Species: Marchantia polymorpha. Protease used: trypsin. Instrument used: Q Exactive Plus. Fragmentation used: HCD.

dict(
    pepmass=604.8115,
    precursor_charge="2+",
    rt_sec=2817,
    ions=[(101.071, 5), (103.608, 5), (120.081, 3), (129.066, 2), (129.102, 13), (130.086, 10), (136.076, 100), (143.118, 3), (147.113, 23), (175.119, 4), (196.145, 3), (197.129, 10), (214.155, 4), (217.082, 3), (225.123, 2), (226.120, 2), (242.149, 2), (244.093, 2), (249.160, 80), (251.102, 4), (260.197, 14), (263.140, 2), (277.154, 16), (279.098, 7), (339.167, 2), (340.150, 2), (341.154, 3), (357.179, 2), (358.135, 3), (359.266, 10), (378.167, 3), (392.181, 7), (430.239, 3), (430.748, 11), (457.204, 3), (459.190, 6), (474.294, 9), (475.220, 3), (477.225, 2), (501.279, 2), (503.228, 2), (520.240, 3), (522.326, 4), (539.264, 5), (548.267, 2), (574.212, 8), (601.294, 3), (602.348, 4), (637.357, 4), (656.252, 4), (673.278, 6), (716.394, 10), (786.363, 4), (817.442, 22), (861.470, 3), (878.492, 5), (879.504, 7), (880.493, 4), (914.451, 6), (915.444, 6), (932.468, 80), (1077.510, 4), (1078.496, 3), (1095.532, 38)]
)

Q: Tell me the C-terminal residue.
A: K, that is, lysine.

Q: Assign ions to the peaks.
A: [(147.11, "y1+"), (260.20, "y2+"), (359.27, "y3+"), (474.29, "y4+"), (602.35, "y5+"), (716.39, "y6+"), (817.44, "y7+"), (932.47, "y8+"), (1095.53, "y9+"), (548.27, "y9++"), (277.15, "b2+"), (392.18, "b3+"), (129.10, "y1-H2O+"), (130.09, "y1-NH3+"), (914.45, "y8-H2O+"), (915.44, "y8-NH3+"), (1078.50, "y9-NH3+"), (539.26, "y9-H2O++"), (475.22, "b4-H2O+"), (249.16, "a2+"), (217.08, "DT internal"), (244.09, "QD internal"), (251.10, "YD-CO internal"), (279.10, "YD internal"), (358.14, "NQD internal"), (457.20, "NQDV internal"), (101.07, "immonium Q"), (136.08, "immonium Y")]

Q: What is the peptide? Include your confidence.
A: IYDTNQDVLK
Confidence: almost certain
Close rivals: nothing close

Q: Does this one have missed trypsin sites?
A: Zero.